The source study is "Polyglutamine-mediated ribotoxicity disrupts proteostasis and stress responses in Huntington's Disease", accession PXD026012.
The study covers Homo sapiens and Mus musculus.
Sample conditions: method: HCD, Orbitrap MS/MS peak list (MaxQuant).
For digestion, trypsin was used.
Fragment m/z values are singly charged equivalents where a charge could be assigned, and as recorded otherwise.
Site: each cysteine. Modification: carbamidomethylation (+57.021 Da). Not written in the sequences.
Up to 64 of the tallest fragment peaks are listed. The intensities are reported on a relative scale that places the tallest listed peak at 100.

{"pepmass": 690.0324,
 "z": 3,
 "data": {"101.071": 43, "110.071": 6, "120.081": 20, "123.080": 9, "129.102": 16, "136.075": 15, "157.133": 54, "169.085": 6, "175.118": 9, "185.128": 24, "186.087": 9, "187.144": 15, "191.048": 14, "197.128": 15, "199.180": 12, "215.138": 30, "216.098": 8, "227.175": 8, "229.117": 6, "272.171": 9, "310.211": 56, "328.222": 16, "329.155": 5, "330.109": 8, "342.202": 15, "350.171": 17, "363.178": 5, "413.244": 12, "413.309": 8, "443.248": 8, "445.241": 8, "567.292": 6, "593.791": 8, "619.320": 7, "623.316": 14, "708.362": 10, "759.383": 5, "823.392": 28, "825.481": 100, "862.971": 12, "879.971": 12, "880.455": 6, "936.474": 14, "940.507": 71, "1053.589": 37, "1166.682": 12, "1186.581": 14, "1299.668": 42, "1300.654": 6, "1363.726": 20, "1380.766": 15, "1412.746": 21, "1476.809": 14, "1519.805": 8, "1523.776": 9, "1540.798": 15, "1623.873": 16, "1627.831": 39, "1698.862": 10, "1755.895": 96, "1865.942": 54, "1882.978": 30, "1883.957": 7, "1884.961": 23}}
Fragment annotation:
m/z 101.071: imm(Q)
m/z 110.071: imm(H)
m/z 157.133: a2
m/z 185.128: b2
m/z 216.098: GAS internal
m/z 350.171: y2
m/z 593.791: y9 2+
m/z 1186.581: y9
m/z 1299.668: y10
m/z 1412.746: y11
m/z 1523.776: y12-NH3
m/z 1540.798: y12
m/z 1627.831: y13
m/z 1698.862: y14
m/z 1755.895: y15
m/z 1865.942: y16-H2O
m/z 1883.957: y16
Plausible peptides:
* ALQGASQIIAEIRETHLW[Dioxidation]	85%
* something else	15%
Calculated monoisotopic mass: 2067.0749 Da; Intensity explained: 37%; Backbone bonds with an ion: 9 of 17; Neutral mass: 2067.075 Da